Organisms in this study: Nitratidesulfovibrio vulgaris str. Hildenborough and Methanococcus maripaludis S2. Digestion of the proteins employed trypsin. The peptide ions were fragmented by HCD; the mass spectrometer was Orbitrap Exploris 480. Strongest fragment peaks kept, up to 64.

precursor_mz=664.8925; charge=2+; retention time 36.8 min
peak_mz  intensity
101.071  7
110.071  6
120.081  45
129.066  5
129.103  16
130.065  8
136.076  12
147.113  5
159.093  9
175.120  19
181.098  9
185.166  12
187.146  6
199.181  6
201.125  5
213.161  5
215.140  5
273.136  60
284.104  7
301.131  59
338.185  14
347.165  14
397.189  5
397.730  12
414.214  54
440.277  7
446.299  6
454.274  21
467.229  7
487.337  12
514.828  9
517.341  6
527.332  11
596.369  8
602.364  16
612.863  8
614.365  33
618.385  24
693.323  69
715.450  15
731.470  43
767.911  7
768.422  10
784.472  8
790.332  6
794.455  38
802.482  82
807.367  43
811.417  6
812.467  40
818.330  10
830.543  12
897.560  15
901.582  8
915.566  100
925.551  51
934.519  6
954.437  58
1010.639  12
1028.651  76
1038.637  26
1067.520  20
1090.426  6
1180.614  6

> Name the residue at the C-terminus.
Arginine (R).

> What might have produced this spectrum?
NWLLSLDALKR 0.99

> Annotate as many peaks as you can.
| m/z | ion |
|---|---|
| 915.566 | y(8)+ |
| 802.482 | y(7)+ |
| 1028.651 | y(9)+ |
| 273.136 | a(2)+ |
| 301.131 | b(2)+ |
| 414.214 | b(3)+ |
| 175.120 | y(1)+ |
| 602.364 | y(5)+ |
| 715.450 | y(6)+ |
| 897.560 | y(8)-H2O+ |
| 487.337 | y(4)+ |
| 1010.639 | y(9)-H2O+ |
| 159.093 | W immonium |
| 514.828 | y(9)++ |
| 784.472 | y(7)-H2O+ |
| 284.104 | b(2)-NH3+ |
| 397.189 | b(3)-NH3+ |
| 201.125 | internal LS |
Probable co-eluting peptide: RGVTLSPTLLFNPEEYR/3 at m/z 664.69, with y(2)+ 338.185, y(3)+ 467.229, b(5)+ 527.332, b(6)+ 614.365, y(5)+ 693.323, y(6)+ 807.367, b(8)+ 812.467, b(9)+ 925.551, y(7)+ 954.437, b(10)+ 1038.637, y(8)+ 1067.520